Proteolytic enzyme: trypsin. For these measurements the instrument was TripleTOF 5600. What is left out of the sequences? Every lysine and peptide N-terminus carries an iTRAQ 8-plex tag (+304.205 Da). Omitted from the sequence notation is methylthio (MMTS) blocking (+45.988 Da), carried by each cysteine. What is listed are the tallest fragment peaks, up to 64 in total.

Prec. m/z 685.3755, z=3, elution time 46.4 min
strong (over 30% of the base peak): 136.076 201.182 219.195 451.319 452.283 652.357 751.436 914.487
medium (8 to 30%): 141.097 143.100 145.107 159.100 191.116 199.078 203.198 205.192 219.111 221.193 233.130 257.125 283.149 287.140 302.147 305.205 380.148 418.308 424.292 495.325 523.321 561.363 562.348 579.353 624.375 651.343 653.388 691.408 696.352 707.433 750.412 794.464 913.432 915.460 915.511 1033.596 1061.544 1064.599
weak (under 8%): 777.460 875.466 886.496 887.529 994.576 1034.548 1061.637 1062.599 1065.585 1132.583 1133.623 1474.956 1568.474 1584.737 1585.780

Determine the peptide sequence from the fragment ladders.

The neutral mass is 2053.105 Da for the 3+ precursor at m/z 685.3755.

y series, C-terminal residue first, counted from water plus a proton (19.018):
y1 451.319: +432.301 = K(+304.21)
y3 707.433: +256.114 = a gap consistent with Q + Q
y4 794.464: +87.031 = S
From the last y ion to the whole peptide (MH+): 1259.65 = an unresolved gap

The b series goes from the N-terminus, and its starting value is a proton (1.007):
b1 452.283: +451.276 = F with the terminal +304.21
b2 523.321: +71.038 = A
b3 652.357: +129.036 = E
b4 751.436: +99.079 = V
b5 914.487: +163.051 = Y
b6 1061.544: +147.057 = F
b7 1132.583: +71.039 = A

The complement of y 794.464 lies 128.07 from b 1132.583: Q

Putting the steps together: FAEVYFAQS[gap 256.114]K. This is not a full sequence.

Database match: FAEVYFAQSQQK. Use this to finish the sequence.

QQ accounts for the 256.114 gap (calc. 256.117).
The peptide's calculated mass is 2053.109 Da.

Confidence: very high, 99%
Ion assignments: b4 751.436, Imm-Y 136.076, b3 652.357, y1 451.319, b5 914.487, b1 452.283, y2-NH3 562.348, b6 1061.544, internal FA-CO 191.116, y4 794.464, b2 523.321, internal FA 219.111, y2-H2O 561.363, internal QQ 257.125, a1 424.292, a2 495.325, a3 624.375, y3 707.433, b7 1132.583, a5 886.496, b11-H2O 1585.780